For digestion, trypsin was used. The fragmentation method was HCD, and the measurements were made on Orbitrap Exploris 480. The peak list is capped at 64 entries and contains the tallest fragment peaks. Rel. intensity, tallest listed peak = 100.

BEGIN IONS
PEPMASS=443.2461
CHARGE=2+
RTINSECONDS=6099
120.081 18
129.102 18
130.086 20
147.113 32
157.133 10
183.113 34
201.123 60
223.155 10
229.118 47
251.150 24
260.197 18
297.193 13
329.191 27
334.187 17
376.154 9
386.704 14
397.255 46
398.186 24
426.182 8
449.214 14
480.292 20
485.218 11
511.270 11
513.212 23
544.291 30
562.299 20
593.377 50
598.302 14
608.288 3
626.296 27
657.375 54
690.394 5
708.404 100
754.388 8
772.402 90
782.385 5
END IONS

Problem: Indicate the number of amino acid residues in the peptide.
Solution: The peptide is 7 residues long.

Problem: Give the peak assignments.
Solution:
147.11 → y1 +K
260.20 → y2 +L
397.26 → y3 +H
544.29 → y4 +M(ox)
657.38 → y5 +L
329.19 → y5^2
772.40 → y6 +D
386.70 → y6^2
229.12 → b2 +LD
626.30 → b5 +LM(ox)H
129.10 → y1-H2O
130.09 → y1-NH3
480.29 → y4-CH4SO
593.38 → y5-CH4SO
297.19 → y5-CH4SO^2
708.40 → y6-CH4SO
754.39 → y6-H2O
562.30 → b5-CH4SO
608.29 → b5-H2O
201.12 → a2
598.30 → a5
223.16 → internal HL-CO
251.15 → internal HL
376.15 → internal DLM(ox)
398.19 → internal LM(ox)H
511.27 → internal LM(ox)HL
513.21 → internal DLM(ox)H

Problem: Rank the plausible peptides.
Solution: {"LDLM(ox)HLK": "99%"}

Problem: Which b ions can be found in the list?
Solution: b2 and b5.

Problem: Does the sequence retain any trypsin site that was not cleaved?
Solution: No missed sites.

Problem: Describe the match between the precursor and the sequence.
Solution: We calculate m/z 443.2468, so the error is -1.5 ppm.